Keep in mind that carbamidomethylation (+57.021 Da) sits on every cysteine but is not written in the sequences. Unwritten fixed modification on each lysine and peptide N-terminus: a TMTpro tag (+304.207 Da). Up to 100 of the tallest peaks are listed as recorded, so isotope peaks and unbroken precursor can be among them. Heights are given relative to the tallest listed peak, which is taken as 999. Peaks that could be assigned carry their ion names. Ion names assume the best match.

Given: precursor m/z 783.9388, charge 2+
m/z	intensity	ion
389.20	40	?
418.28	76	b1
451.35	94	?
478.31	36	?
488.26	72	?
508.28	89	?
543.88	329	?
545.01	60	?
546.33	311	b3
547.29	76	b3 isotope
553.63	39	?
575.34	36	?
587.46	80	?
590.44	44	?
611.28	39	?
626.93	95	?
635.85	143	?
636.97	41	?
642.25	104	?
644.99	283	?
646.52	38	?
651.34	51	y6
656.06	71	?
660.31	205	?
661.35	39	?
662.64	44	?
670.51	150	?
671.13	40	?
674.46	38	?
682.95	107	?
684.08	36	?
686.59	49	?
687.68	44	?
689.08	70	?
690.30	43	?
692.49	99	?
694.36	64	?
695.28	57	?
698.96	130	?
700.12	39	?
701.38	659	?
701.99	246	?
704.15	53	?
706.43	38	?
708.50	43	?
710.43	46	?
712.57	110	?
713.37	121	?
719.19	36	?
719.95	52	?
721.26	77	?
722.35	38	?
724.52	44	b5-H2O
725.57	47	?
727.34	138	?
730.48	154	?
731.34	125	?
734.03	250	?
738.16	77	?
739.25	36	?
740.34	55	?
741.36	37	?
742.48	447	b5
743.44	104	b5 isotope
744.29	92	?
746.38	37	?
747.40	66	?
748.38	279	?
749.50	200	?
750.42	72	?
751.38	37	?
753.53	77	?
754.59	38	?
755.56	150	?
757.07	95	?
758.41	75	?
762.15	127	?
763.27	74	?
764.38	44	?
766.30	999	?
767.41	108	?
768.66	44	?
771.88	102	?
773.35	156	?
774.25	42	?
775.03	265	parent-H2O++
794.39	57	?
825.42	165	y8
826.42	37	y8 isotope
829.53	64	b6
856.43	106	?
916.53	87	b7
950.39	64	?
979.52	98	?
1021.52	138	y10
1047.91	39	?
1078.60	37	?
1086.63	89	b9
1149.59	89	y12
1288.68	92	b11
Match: LGAPVSSGLSDLF
Estimated probability: 0.90
Other candidates: none
Mods: only the fixed ones; Chemical formula: C65[13C]7H116N14[15N]2O22; Calculated mass: 1565.8626 Da; Mass error: +0.3 ppm; Backbone bonds with an ion: 7 of 12; Protein match: AP-1 complex subunit beta-1 (Ap1b1, P52303); Stretches of unproven order: G2-A3, P4-V5, G8-L9, S10-D11, L12-F13

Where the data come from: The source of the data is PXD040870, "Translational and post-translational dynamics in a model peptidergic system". The origin of the sample is Rattus norvegicus. Proteome and phosphoproteome of rat supraoptic nucleus (neuronal cell bodies) and neurointermediate lobe (axonal terminals) were compared between control rats and rats water-deprived for 48 hours. Samples were TMTpro 16-plex labelled, pooled and fractionated by high pH reversed-phase chromatography before LC-MS/MS. Recorded for this sample: strain: Sprague Dawley; material: supraoptic nucleus (neuronal cell bodies); group: treatments mixed within TMT plex: control and 48 h water deprivation; fraction: 13. Cleavage enzyme: trypsin. The measurements used Orbitrap Fusion Lumos as the mass spectrometer and CID for fragmentation. Expect fragment mass errors of up to 0.5 m/z.